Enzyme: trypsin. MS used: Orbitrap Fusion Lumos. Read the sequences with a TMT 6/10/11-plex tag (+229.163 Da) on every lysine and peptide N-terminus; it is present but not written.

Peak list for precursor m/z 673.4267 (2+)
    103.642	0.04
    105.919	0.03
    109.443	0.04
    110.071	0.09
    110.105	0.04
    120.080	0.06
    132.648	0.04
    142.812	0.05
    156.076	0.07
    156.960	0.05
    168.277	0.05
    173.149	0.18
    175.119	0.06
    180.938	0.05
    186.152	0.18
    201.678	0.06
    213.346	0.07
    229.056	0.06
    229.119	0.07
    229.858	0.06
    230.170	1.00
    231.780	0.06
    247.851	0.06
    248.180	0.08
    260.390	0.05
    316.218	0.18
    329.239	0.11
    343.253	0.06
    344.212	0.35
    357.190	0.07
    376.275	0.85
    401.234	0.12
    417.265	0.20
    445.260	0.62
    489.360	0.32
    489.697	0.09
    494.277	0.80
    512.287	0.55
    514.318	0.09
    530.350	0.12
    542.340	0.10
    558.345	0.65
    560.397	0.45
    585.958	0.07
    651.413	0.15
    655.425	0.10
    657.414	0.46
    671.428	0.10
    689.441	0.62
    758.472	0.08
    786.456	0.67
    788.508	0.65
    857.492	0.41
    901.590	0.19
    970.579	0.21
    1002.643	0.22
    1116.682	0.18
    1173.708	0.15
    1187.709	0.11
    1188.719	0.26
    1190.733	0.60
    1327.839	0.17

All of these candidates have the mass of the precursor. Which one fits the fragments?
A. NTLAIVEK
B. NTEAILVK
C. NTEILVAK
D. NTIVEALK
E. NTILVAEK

Option: D; peptide: NTIVEALK. Matched b and y ions by option: 8 for A, 6 for B, 6 for C, 14 for D and 9 for E.

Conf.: confident
Identified fragments:
y1	376.275
y2	489.360
y3	560.397
y4	689.441
y5	788.508
y6	901.590
y7	1002.643
b1	344.212
b2	445.260
b3	558.345
b4	657.414
b5	786.456
b6	857.492
b7	970.579
y4-H2O	671.428
a1	316.218
a2	417.265
a3	530.350
int. VE	229.119
intact tag	230.170